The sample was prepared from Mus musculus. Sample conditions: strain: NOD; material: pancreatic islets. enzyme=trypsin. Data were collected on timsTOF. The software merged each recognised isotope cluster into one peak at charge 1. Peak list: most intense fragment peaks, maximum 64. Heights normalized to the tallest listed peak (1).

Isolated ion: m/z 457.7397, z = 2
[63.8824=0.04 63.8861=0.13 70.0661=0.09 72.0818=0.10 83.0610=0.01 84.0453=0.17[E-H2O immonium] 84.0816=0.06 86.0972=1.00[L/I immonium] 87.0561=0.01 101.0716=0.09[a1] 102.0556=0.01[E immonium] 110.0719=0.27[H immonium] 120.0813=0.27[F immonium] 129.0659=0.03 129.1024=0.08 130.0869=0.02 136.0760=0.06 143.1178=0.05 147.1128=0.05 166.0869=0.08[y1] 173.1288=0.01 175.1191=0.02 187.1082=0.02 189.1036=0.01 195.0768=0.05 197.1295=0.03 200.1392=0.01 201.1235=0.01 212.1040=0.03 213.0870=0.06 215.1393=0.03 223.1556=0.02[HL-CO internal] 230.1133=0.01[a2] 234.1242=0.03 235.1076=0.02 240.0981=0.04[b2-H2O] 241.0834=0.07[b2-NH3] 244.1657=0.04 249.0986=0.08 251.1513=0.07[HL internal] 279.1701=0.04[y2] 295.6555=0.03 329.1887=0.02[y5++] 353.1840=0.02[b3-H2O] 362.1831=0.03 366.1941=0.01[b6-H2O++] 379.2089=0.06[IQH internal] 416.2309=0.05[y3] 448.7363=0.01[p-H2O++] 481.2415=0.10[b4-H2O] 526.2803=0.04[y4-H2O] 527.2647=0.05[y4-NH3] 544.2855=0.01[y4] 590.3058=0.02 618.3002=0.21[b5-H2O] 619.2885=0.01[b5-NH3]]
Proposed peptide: QEIQHLF
Estimated probability: 0.99
Mods: none
Precursor error: -1.0 ppm
Explained intensity: 69%
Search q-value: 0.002
Protein's organism: Mus musculus
Observed mass: 913.465 Da
Residues the ladder does not order: Q1-E2